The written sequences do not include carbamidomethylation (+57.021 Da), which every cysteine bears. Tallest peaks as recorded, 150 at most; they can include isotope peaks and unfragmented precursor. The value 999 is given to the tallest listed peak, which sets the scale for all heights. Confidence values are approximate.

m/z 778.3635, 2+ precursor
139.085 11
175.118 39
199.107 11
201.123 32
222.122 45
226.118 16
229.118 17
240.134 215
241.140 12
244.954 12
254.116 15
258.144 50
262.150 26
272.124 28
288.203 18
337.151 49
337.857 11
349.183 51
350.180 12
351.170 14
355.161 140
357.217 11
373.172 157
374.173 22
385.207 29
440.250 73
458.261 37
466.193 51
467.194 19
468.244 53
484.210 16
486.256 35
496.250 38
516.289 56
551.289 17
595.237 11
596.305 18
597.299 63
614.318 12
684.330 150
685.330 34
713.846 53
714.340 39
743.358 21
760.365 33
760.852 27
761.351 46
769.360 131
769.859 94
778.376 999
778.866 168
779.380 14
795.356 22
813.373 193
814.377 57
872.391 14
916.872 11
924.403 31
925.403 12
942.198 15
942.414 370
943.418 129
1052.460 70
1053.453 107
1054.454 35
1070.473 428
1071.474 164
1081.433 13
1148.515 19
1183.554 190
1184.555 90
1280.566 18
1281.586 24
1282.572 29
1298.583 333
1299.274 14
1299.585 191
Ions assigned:
175.118  y1 +R
262.150  y2 +S
349.183  y3 +S
496.250  y4 +F
597.299  y5 +T
684.330  y6 +S
813.373  y7 +E
942.414  y8 +E
1070.473  y9 +Q
1183.554  y10 +I
1298.583  y11 +D
713.846  y12++ +K
258.144  b2 +EK
373.172  b3 +D
486.256  b4 +I
614.318  b5 +Q
743.358  b6 +E
872.391  b7 +E
795.356  y7-H2O
924.403  y8-H2O
1052.460  y9-H2O
1053.453  y9-NH3
1280.566  y11-H2O
240.134  b2-H2O
355.161  b3-H2O
468.244  b4-H2O
596.305  b5-H2O
458.261  a4
769.360  p-H2O++
201.123  DI-CO internal
229.118  DI internal
374.173  b3 M+1
685.330  y6 M+1
769.859  p-H2O++ M+1
814.377  y7 M+1
925.403  y8-H2O M+1
943.418  y8 M+1
1054.454  y9-NH3 M+1
1071.474  y9 M+1
1184.555  y10 M+1
1299.585  y11 M+1
Assignment: EKDIQEESTFSSR - very high
Formula: C64H102N18O27; Calculated mass: 1554.7162 Da; Neutral mass: 1554.712 Da; Stretches of unproven order: none

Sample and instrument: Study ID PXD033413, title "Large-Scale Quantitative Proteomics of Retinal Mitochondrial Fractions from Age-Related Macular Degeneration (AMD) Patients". Derived from Homo sapiens. Experimental condition: material: retinal pigment epithelium, organelle-enriched fraction; clinical group: early AMD (Minnesota Grading System stage 2). Proteins were subjected to digestion with trypsin. These spectra were measured on Orbitrap Fusion Lumos.